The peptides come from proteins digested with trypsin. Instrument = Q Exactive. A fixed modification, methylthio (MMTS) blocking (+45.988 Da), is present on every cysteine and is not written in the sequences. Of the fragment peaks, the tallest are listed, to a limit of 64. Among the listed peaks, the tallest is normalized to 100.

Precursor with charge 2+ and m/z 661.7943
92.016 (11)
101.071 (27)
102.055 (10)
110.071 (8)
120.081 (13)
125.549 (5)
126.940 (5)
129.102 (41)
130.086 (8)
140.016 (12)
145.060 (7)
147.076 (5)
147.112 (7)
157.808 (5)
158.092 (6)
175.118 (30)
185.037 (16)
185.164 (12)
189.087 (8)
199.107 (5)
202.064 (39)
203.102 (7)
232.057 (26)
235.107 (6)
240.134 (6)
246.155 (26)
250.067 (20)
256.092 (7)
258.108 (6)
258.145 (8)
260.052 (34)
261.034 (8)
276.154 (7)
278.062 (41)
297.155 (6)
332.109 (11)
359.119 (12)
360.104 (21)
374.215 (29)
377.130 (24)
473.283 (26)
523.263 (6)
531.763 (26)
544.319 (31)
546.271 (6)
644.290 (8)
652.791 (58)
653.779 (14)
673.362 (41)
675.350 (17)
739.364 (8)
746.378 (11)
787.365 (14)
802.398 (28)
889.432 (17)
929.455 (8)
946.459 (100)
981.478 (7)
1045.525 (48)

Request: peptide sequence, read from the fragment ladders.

The neutral mass of the precursor (m/z 661.7943, 2+) is 1321.574 Da.

y ladder as read from the C-terminus, with water plus a proton (19.018) as the base:
y1 175.118: +156.100 = R
y2 246.155: +71.037 = A
y3 374.215: +128.060 = Q
y4 473.283: +99.068 = V
y5 544.319: +71.036 = A
y6 673.362: +129.043 = E
y7 802.398: +129.036 = E
y8 889.432: +87.034 = S
y9 946.459: +57.027 = G
y10 1045.525: +99.066 = V
Last y ion to whole peptide (MH+): 277.06 = a gap (could be C(+45.99) + Q, in either order)

With a proton (1.007) as the starting point, the b ladder from the N-terminus reads:
b2 278.062: +277.055 = a gap (could be C(+45.99) + Q, in either order)
b3 377.130: +99.068 = V

Putting the steps together: <gap 277.055>VGSEEAVQAR. This is not a full sequence.

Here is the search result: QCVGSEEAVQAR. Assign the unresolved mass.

The gap of 277.055 is QC(mmts), calculated 277.055.
Whole peptide: calculated 1321.575 Da, measured 1321.574.

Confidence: very strong
Annotation:
y9: 946.46
p-H2O^2: 652.79
y10: 1045.53
y6: 673.36
b2: 278.06
b2-H2O: 260.05
y5: 544.32
y1: 175.12
y3: 374.22
y7: 802.40
a1: 101.07
y4: 473.28
y2: 246.16
b3: 377.13
b3-NH3: 360.10
a2: 250.07
y8: 889.43
b3-H2O: 359.12
E immonium: 102.06
b2-NH3: 261.03
internal GS: 145.06
y1-NH3: 158.09
y10^2: 523.26